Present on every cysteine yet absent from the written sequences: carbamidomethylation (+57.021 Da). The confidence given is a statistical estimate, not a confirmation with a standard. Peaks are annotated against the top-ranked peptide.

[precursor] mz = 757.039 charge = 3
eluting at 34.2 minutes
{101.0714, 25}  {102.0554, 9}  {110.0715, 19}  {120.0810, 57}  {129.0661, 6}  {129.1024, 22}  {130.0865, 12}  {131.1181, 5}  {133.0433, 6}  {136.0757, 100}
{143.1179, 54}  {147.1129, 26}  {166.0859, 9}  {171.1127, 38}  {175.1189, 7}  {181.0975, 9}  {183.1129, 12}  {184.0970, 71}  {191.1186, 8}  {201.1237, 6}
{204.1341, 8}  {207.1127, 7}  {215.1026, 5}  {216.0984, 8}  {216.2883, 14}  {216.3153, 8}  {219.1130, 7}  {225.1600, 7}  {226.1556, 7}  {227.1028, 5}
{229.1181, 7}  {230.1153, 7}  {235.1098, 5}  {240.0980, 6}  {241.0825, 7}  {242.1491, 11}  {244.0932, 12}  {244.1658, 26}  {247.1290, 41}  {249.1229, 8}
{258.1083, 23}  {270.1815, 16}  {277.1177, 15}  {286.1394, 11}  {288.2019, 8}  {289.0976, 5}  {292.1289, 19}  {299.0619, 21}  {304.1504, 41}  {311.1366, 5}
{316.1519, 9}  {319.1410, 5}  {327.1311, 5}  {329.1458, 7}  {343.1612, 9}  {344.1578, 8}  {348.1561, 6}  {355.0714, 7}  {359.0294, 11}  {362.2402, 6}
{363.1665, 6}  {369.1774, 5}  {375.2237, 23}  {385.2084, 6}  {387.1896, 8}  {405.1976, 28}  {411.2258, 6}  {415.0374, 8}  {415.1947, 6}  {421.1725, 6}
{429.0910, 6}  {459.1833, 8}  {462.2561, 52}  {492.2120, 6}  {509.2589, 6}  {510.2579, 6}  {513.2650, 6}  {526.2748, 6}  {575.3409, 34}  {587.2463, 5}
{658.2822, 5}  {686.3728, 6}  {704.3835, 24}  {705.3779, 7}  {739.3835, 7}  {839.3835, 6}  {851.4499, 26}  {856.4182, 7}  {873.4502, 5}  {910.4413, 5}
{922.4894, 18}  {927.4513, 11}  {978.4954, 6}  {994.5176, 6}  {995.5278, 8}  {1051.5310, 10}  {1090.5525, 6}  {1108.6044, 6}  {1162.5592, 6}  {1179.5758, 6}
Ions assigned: y1 +K 147.11, y2 +K[+100.0160] 375.22, y3 +S 462.26, y4 +I 575.34, y5 +E 704.38, y6 +F 851.45, y7 +A 922.49, y8 +E 1051.53, y8++ 526.27, b2 +GI 171.11, b3 +V 270.18, b4 +D 385.21, b5 +Q 513.27, b8 +SQQ 856.42, b9 +A 927.45, y1-H2O 129.10, y1-NH3 130.09, y5-H2O 686.37, y9-NH3 1162.56, b8-NH3 839.38, a2 143.12, int IS-H2O 183.11, int AF-CO 191.12, int IS 201.12, int AY-CO 207.11, int VD 215.10, int QS 216.10, int AF 219.11, int QE-CO 230.12, int AY 235.11, int QE-H2O 240.10, int DQ 244.09, int FE-CO 249.12, int QE 258.11, int FE 277.12, int YQ 292.13, int QEA-H2O 311.14, int SK[+100.0160] 316.15, int QEA 329.15, int VDQ 343.16, int QSQ 344.16, int EAF 348.16, int QAY 363.17, int SQQA 415.19, int YQE 421.17, int DQSQ 459.18, int AYQE 492.21, Imm-Q 101.07, Imm-E 102.06, Imm-F 120.08, Imm-Y 136.08
Best match: GIVDQSQQAYQEAFEISK[+100.0160]K (high)
PTMs: succinylation on K18
Theoretical neutral mass: 2268.0910 Da
Explained intensity: 61%
Cleavages seen: 14 of 18
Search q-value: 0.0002
Source protein: 14-3-3 protein zeta/delta (Ywhaz, P63101)
Location: 140-158
Protein's organism: Mus musculus
Order not fixed by the main ion series: G1-I2, S6-Q8, Y10-Q11

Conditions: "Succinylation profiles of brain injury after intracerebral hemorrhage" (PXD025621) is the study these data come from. Biological source: Mus musculus. Experimental condition: strain: C57BL/6; material: brain tissue; treatment: sham (saline injection); time: 3 days after surgery; extract: succinyllysine-enriched peptides. The peptides result from digestion with trypsin. Instrument: Q Exactive HF; fragmentation: HCD.